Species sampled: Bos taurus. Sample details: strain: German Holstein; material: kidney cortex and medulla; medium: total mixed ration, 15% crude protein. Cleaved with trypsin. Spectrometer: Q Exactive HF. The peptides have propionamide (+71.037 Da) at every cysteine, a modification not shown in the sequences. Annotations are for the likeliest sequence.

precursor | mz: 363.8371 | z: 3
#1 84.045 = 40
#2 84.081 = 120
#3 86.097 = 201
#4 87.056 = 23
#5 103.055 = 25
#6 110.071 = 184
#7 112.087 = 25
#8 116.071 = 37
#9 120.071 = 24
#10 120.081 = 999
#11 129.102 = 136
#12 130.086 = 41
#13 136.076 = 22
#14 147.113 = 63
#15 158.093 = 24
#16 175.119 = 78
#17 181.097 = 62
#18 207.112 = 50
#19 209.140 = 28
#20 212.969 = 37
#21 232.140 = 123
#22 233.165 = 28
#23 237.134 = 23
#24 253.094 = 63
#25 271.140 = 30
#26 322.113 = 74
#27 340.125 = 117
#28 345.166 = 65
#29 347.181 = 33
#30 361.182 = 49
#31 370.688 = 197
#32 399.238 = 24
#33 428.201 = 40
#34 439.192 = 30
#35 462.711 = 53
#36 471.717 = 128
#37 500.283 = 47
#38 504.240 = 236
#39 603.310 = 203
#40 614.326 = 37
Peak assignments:
m/z 84.045: immonium E-H2O
m/z 110.071: immonium H
m/z 112.087: immonium R-NH3
m/z 120.081: immonium F
m/z 158.093: y1-NH3
m/z 175.119: y1
m/z 181.097: y3(2+)
m/z 207.112: a2
m/z 209.140: int. HV-CO
m/z 232.140: y2
m/z 237.134: int. HV
m/z 253.094: int. DH
m/z 322.113: int. SDH-H2O
m/z 340.125: int. SDH
m/z 361.182: y3
m/z 370.688: y6(2+)
m/z 428.201: y7(2+)
m/z 439.192: int. SDHV
m/z 462.711: y8-H2O(2+)
m/z 471.717: y8(2+)
m/z 504.240: y4
m/z 603.310: y5
Call: FSDHVE(+14.02)EGR
Est. probability: 0.90
Runners-up: nothing close
Formula: C46H68N14O17 | Cleavages seen: 8 of 8 | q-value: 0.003 | Protein match: Flavin-containing monooxygenase 3 (FMO3, Q8HYJ9) | Location: 43-51 | Measured neutral mass: 1088.489 Da | Order taken from the database: none